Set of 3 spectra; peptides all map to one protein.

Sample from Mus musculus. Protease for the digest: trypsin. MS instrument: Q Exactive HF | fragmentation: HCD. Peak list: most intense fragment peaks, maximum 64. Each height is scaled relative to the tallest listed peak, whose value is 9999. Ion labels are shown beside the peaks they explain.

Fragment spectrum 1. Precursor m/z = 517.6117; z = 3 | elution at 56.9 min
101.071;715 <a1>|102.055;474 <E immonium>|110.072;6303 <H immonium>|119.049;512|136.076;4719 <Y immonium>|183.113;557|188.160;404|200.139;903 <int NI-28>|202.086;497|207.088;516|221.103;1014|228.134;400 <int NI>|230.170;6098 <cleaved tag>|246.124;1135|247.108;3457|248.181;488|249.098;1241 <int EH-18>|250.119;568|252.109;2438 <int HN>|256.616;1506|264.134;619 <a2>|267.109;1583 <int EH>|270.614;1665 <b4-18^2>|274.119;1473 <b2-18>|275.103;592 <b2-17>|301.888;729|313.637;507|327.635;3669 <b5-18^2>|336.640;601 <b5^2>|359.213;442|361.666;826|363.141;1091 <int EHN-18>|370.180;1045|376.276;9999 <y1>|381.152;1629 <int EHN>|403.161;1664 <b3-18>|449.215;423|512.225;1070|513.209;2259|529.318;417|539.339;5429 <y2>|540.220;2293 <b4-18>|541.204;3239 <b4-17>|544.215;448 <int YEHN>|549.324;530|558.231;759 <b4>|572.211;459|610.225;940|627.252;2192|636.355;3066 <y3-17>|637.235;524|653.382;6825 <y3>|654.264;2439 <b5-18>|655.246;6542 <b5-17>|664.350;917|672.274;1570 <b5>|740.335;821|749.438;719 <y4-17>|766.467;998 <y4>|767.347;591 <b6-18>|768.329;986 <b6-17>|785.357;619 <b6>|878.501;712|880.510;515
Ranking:
#1 QYEHNIINYK(tmt) (confidence 0.99)

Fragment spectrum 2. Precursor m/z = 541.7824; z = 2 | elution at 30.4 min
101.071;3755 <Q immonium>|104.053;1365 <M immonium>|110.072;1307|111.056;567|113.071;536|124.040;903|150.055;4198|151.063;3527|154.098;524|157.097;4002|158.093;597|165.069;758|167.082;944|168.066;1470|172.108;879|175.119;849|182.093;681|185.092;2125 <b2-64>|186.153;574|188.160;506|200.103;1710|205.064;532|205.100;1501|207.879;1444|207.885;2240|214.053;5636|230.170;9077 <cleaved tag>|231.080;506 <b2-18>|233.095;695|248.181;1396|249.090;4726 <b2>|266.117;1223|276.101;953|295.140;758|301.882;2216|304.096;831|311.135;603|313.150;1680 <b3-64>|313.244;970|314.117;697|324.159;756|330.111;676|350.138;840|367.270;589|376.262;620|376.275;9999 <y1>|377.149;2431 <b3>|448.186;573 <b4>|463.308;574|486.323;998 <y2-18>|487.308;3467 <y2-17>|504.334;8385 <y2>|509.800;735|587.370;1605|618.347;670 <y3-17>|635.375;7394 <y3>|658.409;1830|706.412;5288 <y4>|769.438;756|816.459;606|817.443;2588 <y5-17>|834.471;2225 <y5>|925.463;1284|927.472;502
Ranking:
#1 TM(ox)QAMQK(tmt) (confidence 0.99)

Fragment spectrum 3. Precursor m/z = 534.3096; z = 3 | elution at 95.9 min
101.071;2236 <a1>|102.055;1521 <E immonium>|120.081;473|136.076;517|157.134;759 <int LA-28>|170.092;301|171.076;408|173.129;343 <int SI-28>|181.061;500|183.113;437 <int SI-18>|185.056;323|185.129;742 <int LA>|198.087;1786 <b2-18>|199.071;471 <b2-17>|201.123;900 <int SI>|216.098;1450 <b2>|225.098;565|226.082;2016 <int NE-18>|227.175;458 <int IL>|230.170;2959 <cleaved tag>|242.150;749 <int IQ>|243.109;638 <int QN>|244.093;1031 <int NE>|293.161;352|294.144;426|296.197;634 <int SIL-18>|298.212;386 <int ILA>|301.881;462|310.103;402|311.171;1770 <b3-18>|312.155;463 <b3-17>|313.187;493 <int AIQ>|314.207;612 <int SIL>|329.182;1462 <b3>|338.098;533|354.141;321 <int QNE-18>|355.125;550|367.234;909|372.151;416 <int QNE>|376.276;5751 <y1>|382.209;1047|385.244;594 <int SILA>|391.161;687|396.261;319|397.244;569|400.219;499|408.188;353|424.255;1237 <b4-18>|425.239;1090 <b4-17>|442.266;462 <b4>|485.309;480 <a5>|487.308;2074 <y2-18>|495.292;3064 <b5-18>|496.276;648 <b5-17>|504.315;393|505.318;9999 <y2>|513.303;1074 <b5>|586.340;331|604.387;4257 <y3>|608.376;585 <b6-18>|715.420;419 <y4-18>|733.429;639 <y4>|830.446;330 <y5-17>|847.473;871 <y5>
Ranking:
#1 QSILAIQNEVEK(tmt) (confidence 0.99)

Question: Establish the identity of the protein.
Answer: Alpha-actinin-2 (Actn2, Q9JI91).

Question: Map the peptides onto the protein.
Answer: TMQAMQK (312-318), QSILAIQNEVEK (573-584), QYEHNIINYK (680-689).

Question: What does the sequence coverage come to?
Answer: They cover 29 of 894 residues (3%).